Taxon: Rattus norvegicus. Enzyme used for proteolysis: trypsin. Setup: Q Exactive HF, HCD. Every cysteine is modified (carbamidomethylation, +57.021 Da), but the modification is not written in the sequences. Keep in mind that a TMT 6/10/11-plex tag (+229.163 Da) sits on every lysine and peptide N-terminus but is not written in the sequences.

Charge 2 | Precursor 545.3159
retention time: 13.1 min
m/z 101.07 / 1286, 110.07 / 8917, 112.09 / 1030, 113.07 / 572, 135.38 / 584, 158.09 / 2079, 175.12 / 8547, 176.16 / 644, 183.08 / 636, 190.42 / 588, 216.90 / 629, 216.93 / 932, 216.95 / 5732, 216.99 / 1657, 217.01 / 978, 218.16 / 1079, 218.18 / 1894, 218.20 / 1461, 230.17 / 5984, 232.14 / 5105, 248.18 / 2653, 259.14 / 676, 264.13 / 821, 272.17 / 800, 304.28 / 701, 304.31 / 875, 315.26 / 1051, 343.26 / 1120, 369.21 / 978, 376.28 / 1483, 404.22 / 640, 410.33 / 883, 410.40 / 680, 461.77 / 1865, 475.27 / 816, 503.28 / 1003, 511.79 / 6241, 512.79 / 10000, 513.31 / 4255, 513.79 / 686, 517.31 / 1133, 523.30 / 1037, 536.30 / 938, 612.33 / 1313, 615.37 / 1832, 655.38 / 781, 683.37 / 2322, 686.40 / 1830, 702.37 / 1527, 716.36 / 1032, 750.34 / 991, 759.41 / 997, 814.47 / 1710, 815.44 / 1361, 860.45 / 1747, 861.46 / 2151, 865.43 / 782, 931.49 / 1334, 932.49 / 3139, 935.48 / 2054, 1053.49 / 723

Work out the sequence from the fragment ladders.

The precursor is at m/z 545.3159, its charge is 2+, and its neutral mass is 1088.617 Da.

The y series is read from the C-terminus and starts from water plus a proton (19.018):
y1 175.12: +156.10 = R
y(n) 475.27: +300.15 = a gap of unknown composition
y(n) 759.41: +284.14 = possibly F + H, or Q + R (order not shown)
From the last y ion up to MH+: 330.21 = T with the terminal +229.16

In the b series, reading runs from the N-terminus and begins at a proton (1.007):
b(n) 615.37: +614.36 = a gap of unknown composition
b(n) 686.40: +71.03 = A
b(n) 814.47: +128.07 = Q
Subtracting water and the last b ion from MH+: 257.14 = possibly R + T (order not shown)

b 814.47 plus y 175.12 differs from the neutral mass plus two protons by 101.04 = T

Sequence with mass gaps: T{284.14}AQTR.

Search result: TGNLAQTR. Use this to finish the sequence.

284.14 Da is GNL, whose residues add up to 284.148.
Total: 1088.614 Da calculated, 1088.617 Da from the precursor.

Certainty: 0.95
Explained peaks: {"101.07": "Q immonium", "112.09": "R-NH3 immonium", "158.09": "y1-NH3", "175.12": "y1", "230.17": "cleaved tag", "259.14": "y2-NH3", "475.27": "y4", "536.30": "precursor-H2O++", "615.37": "b4", "686.40": "b5", "759.41": "y7", "814.47": "b6"}